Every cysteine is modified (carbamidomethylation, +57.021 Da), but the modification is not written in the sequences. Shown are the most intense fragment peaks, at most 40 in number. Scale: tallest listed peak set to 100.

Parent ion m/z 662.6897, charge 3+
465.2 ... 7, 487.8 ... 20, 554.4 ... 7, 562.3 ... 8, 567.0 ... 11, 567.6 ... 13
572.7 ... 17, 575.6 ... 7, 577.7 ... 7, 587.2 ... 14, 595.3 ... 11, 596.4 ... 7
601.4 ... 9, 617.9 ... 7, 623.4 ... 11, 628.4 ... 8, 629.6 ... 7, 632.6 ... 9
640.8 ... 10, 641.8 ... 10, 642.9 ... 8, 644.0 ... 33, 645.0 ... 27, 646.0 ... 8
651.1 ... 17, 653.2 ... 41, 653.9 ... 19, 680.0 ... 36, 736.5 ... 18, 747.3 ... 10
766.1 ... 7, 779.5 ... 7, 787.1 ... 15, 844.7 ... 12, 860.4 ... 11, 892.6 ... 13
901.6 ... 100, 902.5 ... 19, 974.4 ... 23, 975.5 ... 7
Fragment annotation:
- 487.8: y8++
- 562.3: y4
- 572.7: y10++
- 601.4: y16+++
- 623.4: y11++
- 628.4: b6
- 680.0: y12++
- 736.5: y13++
- 787.1: y14++
- 844.7: y15++
- 860.4: y7-NH3
- 901.6: y16++
- 974.4: y8
- 975.5: y8 isotope
Putative peptide: ALNDTIITGIPTTIDYHK - 99%
Modified residues: none | Formula: C89H144N22O29 | Theoretical neutral mass: 1985.0470 Da | Explained intensity: 47% | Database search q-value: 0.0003 | From protein: Biotin carboxylase (KP509_34G002700, A0A8T2QHI8) | Organism: Ceratopteris richardii

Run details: Sampled organism(s): Ceratopteris richardii. Sample conditions: run type: fraction series; material: frond extract; extract: native extract, size exclusion chromatography. The proteins had been digested by trypsin. The peptides were measured on Orbitrap Fusion. Low-resolution MS/MS; allow 0.5 m/z on fragment masses.